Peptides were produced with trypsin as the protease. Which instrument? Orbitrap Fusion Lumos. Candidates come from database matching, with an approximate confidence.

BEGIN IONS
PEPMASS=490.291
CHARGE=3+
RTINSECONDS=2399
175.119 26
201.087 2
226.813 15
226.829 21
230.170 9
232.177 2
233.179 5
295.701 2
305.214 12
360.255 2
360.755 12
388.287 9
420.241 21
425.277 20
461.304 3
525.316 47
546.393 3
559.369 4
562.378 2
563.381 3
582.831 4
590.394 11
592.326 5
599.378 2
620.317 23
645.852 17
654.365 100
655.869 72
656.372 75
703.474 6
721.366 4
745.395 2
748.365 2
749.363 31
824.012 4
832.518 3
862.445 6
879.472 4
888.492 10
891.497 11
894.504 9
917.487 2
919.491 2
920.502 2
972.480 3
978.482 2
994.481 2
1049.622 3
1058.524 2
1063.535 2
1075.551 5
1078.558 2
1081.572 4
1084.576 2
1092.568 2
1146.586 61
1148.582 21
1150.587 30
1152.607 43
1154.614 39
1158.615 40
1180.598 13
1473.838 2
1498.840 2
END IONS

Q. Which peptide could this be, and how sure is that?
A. [+304.2071]-DAEELK[+304.2071]R
Estimated probability: 95%
Could also be: none

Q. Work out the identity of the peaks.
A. 175.12 -> y1, 360.76 -> y3++, 425.28 -> y4++, 1049.62 -> y6, 525.32 -> y6++, 420.24 -> b1, 620.32 -> b3, 749.36 -> b4, 862.45 -> b5, 590.39 -> y2-NH3, 295.70 -> y2-NH3++, 703.47 -> y3-NH3, 832.52 -> y4-NH3, 592.33 -> a3, 721.37 -> a4, 305.21 -> intact tag